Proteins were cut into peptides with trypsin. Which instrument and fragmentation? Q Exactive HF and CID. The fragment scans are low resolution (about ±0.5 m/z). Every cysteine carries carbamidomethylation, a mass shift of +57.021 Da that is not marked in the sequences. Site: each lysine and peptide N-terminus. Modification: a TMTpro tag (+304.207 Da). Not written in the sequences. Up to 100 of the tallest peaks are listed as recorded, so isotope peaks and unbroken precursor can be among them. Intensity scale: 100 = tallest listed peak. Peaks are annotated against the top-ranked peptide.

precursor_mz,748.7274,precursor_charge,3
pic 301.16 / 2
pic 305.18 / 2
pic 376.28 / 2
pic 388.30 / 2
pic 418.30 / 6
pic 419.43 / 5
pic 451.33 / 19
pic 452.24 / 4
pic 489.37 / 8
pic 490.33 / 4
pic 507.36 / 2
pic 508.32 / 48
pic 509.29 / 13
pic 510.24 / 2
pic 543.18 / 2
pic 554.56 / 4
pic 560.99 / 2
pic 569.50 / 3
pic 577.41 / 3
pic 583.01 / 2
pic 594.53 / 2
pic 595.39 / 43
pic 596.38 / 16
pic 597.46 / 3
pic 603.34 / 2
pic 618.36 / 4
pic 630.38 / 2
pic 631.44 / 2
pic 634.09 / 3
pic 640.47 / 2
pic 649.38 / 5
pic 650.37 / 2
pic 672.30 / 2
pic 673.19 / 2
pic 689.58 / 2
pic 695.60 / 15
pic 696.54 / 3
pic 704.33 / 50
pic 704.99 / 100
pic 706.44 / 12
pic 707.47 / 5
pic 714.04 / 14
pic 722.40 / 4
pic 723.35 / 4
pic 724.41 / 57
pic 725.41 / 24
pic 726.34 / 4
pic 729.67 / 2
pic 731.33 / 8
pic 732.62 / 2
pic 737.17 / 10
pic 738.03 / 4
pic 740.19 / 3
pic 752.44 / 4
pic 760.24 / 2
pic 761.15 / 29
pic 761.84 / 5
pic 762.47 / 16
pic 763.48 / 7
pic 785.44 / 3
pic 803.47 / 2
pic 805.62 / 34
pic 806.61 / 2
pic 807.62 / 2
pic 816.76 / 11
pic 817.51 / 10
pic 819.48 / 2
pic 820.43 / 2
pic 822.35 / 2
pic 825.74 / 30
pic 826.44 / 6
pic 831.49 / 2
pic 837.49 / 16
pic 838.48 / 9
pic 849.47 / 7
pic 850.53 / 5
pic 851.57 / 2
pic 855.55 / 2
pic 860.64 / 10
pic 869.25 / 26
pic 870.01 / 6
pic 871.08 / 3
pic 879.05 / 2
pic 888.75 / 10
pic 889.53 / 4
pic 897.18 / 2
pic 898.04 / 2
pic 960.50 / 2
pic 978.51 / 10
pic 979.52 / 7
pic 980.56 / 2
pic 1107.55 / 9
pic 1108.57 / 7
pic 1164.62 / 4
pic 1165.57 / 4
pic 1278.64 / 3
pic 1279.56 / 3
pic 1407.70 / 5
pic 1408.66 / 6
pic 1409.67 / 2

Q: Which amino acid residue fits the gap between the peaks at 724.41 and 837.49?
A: Taking the difference yields 113.08, in agreement with leucine or isoleucine (L/I), residue mass 113.08.

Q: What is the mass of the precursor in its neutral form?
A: That works out to 2243.160 Da: (m/z − 1.00728) × 3.

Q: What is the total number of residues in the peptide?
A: Residues: 15.

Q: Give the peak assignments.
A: 451.33 -> y1 +K, 508.32 -> y2 +G, 595.39 -> y3 +S, 724.41 -> y4 +E, 837.49 -> y5 +I, 569.50 -> y8++ +GNE, 418.30 -> b1 +L, 489.37 -> b2 +A, 649.38 -> b3 +C, 762.47 -> b4 +L, 849.47 -> b5 +S, 978.51 -> b6 +E, 1107.55 -> b7 +E, 1164.62 -> b8 +G, 1278.64 -> b9 +N, 1407.70 -> b10 +E, 704.33 -> b10++, 761.15 -> b11++ +I, 825.74 -> b12++ +E, 577.41 -> y3-H2O, 706.44 -> y4-H2O, 819.48 -> y5-H2O, 695.60 -> b10-H2O++, 452.24 -> y1 isotope, 509.29 -> y2 isotope, 596.38 -> y3 isotope, 650.37 -> b3 isotope, 725.41 -> y4 isotope, 763.48 -> b4 isotope, 820.43 -> y5-H2O isotope, 838.48 -> y5 isotope, 979.52 -> b6 isotope, 1108.57 -> b7 isotope, 1279.56 -> b9 isotope

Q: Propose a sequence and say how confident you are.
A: LACLSEEGNEIESGK [99%]

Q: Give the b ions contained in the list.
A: b1, b2, b3, b4, b5, b6, b7, b8, b9, b10, b11 and b12.